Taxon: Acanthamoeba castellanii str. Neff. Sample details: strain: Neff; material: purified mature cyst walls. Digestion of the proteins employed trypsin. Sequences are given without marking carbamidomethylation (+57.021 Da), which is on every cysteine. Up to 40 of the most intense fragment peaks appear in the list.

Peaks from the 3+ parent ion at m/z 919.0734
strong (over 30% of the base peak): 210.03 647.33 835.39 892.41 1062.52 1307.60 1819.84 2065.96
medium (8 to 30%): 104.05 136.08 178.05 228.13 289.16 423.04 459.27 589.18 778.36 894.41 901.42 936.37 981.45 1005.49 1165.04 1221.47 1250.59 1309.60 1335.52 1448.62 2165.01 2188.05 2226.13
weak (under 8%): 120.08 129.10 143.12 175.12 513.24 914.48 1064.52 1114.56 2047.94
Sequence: GLGMGGGM[+15.9949]GMAPGMGGIGGMGLGGMGMGLGGR, probability 40%; or GLGM[+15.9949]GGGMGMAPGMGGIGGMGLGGMGMGLGGR, probability 25%; or GLGMGGGMGM[+15.9949]APGMGGIGGMGLGGMGMGLGGR, probability 20%
The doubt is over which residue is modified.
Measured neutral mass: 2754.198 Da
Peaks accounted for (best match): 104.05 -> imm. M, 143.12 -> a2, 175.12 -> y1, 228.13 -> b3, 289.16 -> y3, 459.27 -> y5, 647.33 -> y7, 778.36 -> y8, 835.39 -> y9, 892.41 -> y10, 936.37 -> b11, 1005.49 -> y11, 1062.52 -> y12, 1221.47 -> b14, 1250.59 -> y14, 1307.60 -> y15, 1335.52 -> b16, 1448.62 -> b17, 1819.84 -> y21